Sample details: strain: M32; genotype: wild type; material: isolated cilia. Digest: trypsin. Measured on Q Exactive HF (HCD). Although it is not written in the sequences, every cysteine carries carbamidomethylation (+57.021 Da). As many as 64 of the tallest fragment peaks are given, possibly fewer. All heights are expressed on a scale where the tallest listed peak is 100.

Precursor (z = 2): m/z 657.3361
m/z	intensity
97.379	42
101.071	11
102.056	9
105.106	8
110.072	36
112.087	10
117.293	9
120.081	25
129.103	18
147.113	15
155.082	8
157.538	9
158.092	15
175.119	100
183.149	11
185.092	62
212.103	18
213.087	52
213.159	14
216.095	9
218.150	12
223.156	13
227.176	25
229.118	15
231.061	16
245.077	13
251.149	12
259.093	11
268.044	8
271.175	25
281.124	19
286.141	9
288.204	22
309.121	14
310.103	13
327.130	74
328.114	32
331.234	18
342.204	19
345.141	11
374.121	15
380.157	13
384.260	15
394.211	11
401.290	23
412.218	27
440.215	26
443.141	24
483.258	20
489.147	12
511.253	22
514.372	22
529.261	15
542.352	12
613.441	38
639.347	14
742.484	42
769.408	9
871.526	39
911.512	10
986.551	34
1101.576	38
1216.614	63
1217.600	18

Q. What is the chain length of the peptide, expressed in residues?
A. It has 11 residues.

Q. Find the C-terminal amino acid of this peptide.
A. R, arginine.

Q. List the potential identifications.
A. PDDDEEVLLLR (0.99)

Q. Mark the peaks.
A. E immonium at 102.056; R-NH3 immonium at 112.087; y(1)-NH3 at 158.092; y(1) at 175.119; a(2) at 185.092; b(2) at 213.087; internal-VL at 213.159; internal-LL at 227.176; internal-EV at 229.118; internal-DD at 231.061; internal-DE at 245.077; internal-EE at 259.093; y(2)-NH3 at 271.175; y(2) at 288.204; b(3)-H2O at 310.103; b(3) at 328.114; internal-EVL at 342.204; internal-DEE at 374.121; y(3)-NH3 at 384.260; y(3) at 401.290; b(4) at 443.141; internal-DDEE at 489.147; y(4) at 514.372; y(5) at 613.441; y(6) at 742.484; y(7) at 871.526; y(8) at 986.551; y(9) at 1101.576; y(10) at 1216.614

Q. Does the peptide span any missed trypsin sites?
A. Count: 0.

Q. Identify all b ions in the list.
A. b2, b3 and b4.